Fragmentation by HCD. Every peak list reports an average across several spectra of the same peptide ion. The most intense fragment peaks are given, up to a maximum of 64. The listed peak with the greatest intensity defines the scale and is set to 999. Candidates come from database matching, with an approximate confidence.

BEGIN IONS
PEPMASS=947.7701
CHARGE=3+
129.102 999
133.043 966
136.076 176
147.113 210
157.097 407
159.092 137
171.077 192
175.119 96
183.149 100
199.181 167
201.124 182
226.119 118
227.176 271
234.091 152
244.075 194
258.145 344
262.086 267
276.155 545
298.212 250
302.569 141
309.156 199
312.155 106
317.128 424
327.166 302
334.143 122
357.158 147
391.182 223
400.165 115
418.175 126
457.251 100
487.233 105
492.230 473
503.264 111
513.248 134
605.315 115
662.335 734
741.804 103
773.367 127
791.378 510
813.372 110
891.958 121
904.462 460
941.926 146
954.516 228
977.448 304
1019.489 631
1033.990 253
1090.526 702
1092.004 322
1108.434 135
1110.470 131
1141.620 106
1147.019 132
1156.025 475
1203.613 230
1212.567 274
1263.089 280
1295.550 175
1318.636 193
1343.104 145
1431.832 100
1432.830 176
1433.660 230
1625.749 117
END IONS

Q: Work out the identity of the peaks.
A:
129.102 a2
133.043 C(cam) immonium
147.113 y1
157.097 b2
234.091 internal C(+57.02)T-CO
244.075 internal C(+57.02)T-H2O
258.145 y2-H2O
262.086 internal C(+57.02)T
276.155 y2
317.128 b3
391.182 y3
400.165 b4-H2O
418.175 b4
492.230 y4
513.248 b5-H2O
605.315 y5
662.335 y6
773.367 y7-H2O
791.378 y7
813.372 y15^2+
904.462 y8
941.926 y17^2+
977.448 y18^2+
1019.489 y9
1033.990 y19^2+
1090.526 y10
1147.019 y21-H2O^2+
1156.025 y21^2+
1203.613 y11
1212.567 y22^2+
1263.089 y23^2+
1318.636 y12
1343.104 y24^2+
1625.749 y15

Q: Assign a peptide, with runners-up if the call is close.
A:
  GVC(+57.02)TLEDLAEQGIDDLADIEGLTDEK with a sodium ion in place of a proton (+21.982 Da); the site is not settled (0.99)

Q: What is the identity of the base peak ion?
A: The peak at m/z 129.102 is assigned to a2, which represents the first 2 residues (GV), charge 1+, minus CO.

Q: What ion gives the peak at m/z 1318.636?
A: m/z 1318.636, ion y12, the last 12 residues (DLADIEGLTDEK), charge 1+.

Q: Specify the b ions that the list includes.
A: b2, b3 and b4.